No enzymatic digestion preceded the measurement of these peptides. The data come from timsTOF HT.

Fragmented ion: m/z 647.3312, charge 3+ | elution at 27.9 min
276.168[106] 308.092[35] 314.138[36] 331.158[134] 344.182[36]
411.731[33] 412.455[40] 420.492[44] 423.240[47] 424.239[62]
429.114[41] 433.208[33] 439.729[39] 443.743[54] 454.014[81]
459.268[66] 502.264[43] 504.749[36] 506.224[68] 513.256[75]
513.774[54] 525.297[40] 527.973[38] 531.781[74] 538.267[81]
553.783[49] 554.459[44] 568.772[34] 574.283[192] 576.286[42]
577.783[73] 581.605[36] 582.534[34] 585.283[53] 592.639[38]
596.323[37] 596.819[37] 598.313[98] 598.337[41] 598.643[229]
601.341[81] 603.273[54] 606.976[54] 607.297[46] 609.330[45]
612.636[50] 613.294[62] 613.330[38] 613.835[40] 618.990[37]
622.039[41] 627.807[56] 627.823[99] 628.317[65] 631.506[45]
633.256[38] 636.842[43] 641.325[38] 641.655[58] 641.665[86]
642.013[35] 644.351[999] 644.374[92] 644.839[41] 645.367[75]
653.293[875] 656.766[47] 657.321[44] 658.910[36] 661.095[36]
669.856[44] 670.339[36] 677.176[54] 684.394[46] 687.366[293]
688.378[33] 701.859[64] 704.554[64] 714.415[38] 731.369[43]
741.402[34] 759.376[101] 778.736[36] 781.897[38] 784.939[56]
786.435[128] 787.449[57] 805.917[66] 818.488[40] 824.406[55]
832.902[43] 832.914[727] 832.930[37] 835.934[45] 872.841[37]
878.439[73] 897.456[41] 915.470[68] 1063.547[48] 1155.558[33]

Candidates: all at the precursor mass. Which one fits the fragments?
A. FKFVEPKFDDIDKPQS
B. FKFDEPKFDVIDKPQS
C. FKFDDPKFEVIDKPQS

Answer: C

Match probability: 99%
Interpreted peaks: b2 276.17, y3-NH3 314.14, y3 331.16, y6^2+ 344.18, b3 423.24, b7^2+ 439.73, internal PKFE 502.26, b8-NH3^2+ 504.75, internal KFDD 506.22, b8^2+ 513.26, y9^2+ 531.78, b4 538.27, b9-H2O^2+ 568.77, y5 574.28, b9^2+ 577.78, p-H2O^3+ 641.33, p-NH3^3+ 641.66, p-H2O^3+ 13C 641.67, y11^2+ 644.35, b5 653.29, y6-NH3 670.34, y6 687.37, y12^2+ 701.86, internal PKFEVI 714.42, y13^2+ 759.38, y7 786.44, y14-NH3^2+ 824.41, y14^2+ 832.91, b7 878.44, y8-H2O 897.46, y8 915.47